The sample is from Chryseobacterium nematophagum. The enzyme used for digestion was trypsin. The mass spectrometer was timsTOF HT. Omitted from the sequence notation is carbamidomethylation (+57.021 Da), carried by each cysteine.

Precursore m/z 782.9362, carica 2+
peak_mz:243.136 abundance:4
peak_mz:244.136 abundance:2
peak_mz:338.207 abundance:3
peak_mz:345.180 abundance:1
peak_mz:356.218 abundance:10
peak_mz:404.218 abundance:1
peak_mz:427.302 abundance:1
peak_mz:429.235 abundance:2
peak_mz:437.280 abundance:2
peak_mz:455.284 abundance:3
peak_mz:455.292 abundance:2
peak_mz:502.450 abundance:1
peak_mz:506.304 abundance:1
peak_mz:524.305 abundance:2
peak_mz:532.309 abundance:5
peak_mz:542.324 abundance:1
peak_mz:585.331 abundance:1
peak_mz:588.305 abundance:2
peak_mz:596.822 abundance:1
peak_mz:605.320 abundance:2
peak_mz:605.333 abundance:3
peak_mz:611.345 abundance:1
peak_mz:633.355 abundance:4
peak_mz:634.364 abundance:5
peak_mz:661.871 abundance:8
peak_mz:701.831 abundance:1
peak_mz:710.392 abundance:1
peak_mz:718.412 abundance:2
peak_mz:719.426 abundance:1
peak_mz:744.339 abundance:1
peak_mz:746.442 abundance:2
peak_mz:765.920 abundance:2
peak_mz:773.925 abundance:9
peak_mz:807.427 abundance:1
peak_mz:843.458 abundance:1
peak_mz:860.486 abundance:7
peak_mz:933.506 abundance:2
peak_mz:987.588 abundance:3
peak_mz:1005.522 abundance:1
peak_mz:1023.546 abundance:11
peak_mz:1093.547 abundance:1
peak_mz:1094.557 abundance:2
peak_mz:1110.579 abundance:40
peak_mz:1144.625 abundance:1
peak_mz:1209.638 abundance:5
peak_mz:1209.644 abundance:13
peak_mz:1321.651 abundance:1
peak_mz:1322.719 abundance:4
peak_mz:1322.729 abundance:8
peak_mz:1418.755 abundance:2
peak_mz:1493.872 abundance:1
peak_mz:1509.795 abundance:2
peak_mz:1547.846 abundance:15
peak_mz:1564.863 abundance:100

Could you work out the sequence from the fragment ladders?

The uncharged mass of the precursor at m/z 782.9362 (2+) is 1563.858 Da.

y ions: C-terminus first, starting mass water plus a proton (19.018):
y ion 404.218: +385.200 = an open gap
y ion 532.309: +128.091 = K
y ion 633.355: +101.046 = T
y ion 746.442: +113.087 = L/I
y ion 860.486: +114.044 = N
y ion 1023.546: +163.060 = Y
y ion 1110.579: +87.033 = S
y ion 1209.644: +99.065 = V
y ion 1322.729: +113.085 = L/I
Between the last y ion and the whole peptide (MH+): 242.14 = perhaps E + L/I, or K + N (order unknown)

b ions read from the N-terminal end; the starting point is a proton (1.007):
b2 243.136: +242.129 = perhaps E + L/I, or K + N (order unknown)
b3 356.218: +113.082 = L/I
b4 455.284: +99.066 = V
b5 542.324: +87.040 = S
b ion 1418.755: +876.431 = an open gap
Subtracting water and the last b ion from MH+: 128.10 = K

Between the cleavages of b 1418.755 and y 404.218, by the precursor mass: 257.10 = perhaps A + W, or C(+57.02) + P, or E + Q (order unknown)

From these steps alone: [gap 242.129]LVSYNLTK[gap 257.10]K. I and L are not distinguished.

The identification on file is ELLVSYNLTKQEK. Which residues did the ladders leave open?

242.129 Da is EL, whose residues add up to 242.127.
257.10 Da is QE, whose residues add up to 257.101.
The whole peptide comes to 1563.851 Da, against 1563.858 measured.

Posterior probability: 0.99
Peak annotations:
404.218 y3
532.309 y4
633.355 y5
746.442 y6
860.486 y7
1023.546 y8
1110.579 y9
1209.644 y10
605.333 y10++
1322.729 y11
661.871 y11++
718.412 y12++
243.136 b2
356.218 b3
455.284 b4
542.324 b5
1418.755 b12
843.458 y7-NH3
1093.547 y9-NH3
596.822 y10-NH3++
338.207 b3-H2O
437.280 b4-H2O
524.305 b5-H2O
1144.625 b10-NH3
773.925 prec-H2O++
1564.863 prec